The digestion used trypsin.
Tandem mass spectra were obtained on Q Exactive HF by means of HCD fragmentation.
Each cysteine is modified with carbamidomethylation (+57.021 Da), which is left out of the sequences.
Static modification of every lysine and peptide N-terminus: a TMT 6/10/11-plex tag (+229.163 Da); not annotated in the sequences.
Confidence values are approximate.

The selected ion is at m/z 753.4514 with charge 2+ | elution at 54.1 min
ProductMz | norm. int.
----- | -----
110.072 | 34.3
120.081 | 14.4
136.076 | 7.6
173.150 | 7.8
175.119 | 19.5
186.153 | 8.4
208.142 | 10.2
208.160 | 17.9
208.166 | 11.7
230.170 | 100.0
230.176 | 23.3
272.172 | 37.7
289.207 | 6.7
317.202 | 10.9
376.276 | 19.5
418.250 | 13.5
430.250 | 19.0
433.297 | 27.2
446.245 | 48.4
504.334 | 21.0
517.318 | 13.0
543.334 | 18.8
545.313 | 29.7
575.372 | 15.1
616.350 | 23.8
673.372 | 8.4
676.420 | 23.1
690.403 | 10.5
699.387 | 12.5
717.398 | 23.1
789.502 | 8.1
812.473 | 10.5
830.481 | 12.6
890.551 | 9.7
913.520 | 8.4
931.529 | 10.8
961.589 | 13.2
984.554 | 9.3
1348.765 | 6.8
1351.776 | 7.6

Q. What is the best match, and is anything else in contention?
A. SEVATLTAAGK
Estimated confidence: 0.99
Could also be: none

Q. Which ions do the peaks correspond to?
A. y1 +K = 376.276; y2 +G = 433.297; y3 +A = 504.334; y4 +A = 575.372; y5 +T = 676.420; y6 +L = 789.502; y7 +T = 890.551; y8 +A = 961.589; b1 +S = 317.202; b2 +E = 446.245; b3 +V = 545.313; b4 +A = 616.350; b5 +T = 717.398; b6 +L = 830.481; b7 +T = 931.529; b5-H2O = 699.387; b6-H2O = 812.473; b7-H2O = 913.520; b8-H2O = 984.554; a1 = 289.207; a2 = 418.250; a3 = 517.318; tag ion = 230.170

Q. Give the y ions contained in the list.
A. y1, y2, y3, y4, y5, y6, y7 and y8.